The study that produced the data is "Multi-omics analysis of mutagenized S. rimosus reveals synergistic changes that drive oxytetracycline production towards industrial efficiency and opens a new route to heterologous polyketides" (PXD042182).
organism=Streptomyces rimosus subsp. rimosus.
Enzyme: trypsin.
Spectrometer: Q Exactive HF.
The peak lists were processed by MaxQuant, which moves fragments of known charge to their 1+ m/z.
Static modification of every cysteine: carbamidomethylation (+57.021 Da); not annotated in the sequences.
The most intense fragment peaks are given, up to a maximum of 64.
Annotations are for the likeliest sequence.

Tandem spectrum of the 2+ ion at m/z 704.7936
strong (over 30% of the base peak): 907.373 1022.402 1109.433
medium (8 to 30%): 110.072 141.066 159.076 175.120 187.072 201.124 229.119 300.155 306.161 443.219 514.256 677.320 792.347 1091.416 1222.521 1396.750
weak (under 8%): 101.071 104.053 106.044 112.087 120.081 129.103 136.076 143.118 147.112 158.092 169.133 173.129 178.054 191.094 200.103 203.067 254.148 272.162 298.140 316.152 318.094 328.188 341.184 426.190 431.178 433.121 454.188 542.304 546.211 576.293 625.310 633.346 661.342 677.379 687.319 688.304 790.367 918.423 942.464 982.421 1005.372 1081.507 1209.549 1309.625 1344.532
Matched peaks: 175.120 [y_1 +R]; 306.161 [y_2 +M]; 443.219 [y_3 +H]; 514.256 [y_4 +A]; 677.320 [y_5 +Y]; 792.347 [y_6 +D]; 907.373 [y_7 +D]; 454.188 [y_7^2]; 1022.402 [y_8 +D]; 1109.433 [y_9 +S]; 1222.521 [y_10 +L]; 187.072 [b_2 +AD]; 300.155 [b_3 +L]; 158.092 [y_1-NH3]; 426.190 [y_3-NH3]; 1005.372 [y_8-NH3]; 1091.416 [y_9-H2O]; 546.211 [y_9-H2O^2]; 159.076 [a_2]; 272.162 [a_3]; 173.129 [int LS-CO]; 201.124 [int LS]; 203.067 [int SD]; 229.119 [int DL]; 298.140 [int DLS-H2O]; 316.152 [int DLS]; 318.094 [int SDD]; 431.178 [int DLSD]; 433.121 [int SDDD]; 104.053 [imm. M]; 110.072 [imm. H]; 112.087 [imm. R-NH3]; 136.076 [imm. Y]
Interpretation: ADLSDDDYAHMR
Certainty: confident
Modifications: none
Calculated mass: 1407.5725 Da
Intensity explained: 80%
Bond coverage: 10 of 11
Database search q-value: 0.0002
Observed mass: 1407.573 Da